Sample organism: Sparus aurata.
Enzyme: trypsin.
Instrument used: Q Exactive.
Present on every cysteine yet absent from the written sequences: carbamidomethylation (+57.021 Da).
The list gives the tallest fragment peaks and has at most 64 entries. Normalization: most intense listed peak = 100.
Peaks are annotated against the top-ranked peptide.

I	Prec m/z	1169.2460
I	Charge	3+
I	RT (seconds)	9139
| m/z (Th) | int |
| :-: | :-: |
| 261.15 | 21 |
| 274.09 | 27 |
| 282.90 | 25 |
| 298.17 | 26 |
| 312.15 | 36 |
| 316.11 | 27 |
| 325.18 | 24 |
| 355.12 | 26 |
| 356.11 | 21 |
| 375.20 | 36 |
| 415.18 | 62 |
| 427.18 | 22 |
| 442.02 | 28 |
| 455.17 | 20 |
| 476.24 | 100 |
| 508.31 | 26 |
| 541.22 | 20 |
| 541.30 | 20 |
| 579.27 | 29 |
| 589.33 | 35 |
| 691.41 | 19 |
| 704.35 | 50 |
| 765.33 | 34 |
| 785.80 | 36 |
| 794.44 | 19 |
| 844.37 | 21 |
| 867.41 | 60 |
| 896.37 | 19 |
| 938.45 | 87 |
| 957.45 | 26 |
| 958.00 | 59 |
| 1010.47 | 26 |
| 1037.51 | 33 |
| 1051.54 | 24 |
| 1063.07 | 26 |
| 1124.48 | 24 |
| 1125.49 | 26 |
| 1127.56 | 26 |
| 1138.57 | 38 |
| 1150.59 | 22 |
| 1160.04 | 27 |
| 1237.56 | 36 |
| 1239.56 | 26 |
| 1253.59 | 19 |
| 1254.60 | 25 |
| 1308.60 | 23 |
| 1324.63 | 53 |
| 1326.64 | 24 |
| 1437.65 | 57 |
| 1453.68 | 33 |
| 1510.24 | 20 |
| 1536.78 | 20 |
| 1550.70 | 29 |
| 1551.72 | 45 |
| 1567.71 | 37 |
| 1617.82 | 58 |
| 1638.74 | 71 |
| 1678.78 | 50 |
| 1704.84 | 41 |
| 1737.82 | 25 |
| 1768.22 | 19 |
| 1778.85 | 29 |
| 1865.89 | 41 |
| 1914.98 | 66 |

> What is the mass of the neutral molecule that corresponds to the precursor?
A neutral mass of 3504.716 Da follows from (m/z − 1.00728) × 3.

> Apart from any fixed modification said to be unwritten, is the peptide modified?
No modification to report.

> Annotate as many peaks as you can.
261.15 y2, 316.11 DEA internal, 375.20 y3, 415.18 b4, 476.24 y4, 589.33 y5, 704.35 y6, 844.37 b8, 867.41 y7, 938.45 y8, 957.45 b9, 1051.54 y9, 1127.56 b11, 1138.57 y10, 1253.59 y11, 1254.60 y11 13C, 1324.63 y12, 1453.68 y13, 1550.70 y14-NH3, 1567.71 y14, 1638.74 y15, 1737.82 y16

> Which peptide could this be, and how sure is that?
1. VDEAVSNELGLGELAGLTVANEADSLAYDITNNK	near certain, 99%

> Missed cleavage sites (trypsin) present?
No missed cleavages.